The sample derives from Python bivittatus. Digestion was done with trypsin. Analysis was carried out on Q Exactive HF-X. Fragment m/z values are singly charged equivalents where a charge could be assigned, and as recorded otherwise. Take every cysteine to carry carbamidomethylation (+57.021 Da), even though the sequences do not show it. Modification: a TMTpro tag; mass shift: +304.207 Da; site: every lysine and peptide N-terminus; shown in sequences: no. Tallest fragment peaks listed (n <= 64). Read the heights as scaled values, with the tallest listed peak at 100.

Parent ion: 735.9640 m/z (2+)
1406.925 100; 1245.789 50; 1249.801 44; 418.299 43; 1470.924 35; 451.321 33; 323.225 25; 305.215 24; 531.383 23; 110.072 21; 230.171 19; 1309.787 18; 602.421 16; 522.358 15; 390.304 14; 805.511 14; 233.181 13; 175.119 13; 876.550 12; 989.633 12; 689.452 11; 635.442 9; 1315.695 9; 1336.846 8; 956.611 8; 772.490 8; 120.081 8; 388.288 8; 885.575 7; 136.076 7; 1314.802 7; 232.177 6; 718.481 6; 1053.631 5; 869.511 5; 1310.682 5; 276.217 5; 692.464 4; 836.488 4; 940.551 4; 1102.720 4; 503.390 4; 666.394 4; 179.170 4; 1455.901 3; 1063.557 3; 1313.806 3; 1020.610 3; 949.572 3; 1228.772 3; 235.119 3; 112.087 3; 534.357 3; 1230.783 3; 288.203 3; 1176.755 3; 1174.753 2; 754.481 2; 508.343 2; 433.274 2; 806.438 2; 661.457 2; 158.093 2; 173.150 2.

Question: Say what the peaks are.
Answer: tag ion 305.215, a1 390.304, b1 418.299, y1 451.321, a2 503.390, y2 522.358, b2 531.383, b3 602.421, y3 635.442, a4 661.457, b4 689.452, y4-CH4SO 718.481, b5-CH4SO 772.490, y5-CH4SO 805.511, b5 836.488, y5 869.511, y6-CH4SO 876.550, b6-CH4SO 885.575, y6 940.551, b6 949.572, b7-CH4SO 956.611, y7-CH4SO 989.633, b7 1020.610, y7 1053.631, prec 1470.924

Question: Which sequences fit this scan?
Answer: LLASM[Oxidation]LAK
Estimated confidence: firm, 99%